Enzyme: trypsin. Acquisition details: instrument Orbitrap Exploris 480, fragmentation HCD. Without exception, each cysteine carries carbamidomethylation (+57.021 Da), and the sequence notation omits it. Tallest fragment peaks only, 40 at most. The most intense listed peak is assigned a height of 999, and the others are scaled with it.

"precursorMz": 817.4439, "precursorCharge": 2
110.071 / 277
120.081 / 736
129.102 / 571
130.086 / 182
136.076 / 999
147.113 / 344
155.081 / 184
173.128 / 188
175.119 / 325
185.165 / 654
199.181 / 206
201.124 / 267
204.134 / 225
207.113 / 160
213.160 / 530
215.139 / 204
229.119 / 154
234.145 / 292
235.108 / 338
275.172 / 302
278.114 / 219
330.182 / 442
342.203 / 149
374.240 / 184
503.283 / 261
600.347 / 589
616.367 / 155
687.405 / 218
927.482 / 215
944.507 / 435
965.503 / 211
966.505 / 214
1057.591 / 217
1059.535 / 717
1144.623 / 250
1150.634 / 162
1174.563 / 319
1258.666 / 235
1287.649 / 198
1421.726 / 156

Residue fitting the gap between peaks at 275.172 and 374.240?
The two peaks differ by 99.068; this matches valine (V), residue mass 99.068.

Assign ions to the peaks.
147.113 = y1+, 204.134 = y2+, 275.172 = y3+, 374.240 = y4+, 503.283 = y5+, 616.367 = y6+, 687.405 = y7+, 944.507 = y9+, 1057.591 = y10+, 1144.623 = y11+, 1258.666 = y12+, 1421.726 = y13+, 213.160 = b2+, 129.102 = y1-H2O+, 130.086 = y1-NH3+, 927.482 = y9-NH3+, 185.165 = a2+, 173.128 = internal-SI-CO, 201.124 = internal-SI, 229.119 = internal-EV, 278.114 = internal-YN, 342.203 = internal-IEV, 136.076 = imm Y

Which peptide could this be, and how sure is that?
1. VLYNSIQEAIEVAGK | 99%

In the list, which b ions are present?
b2.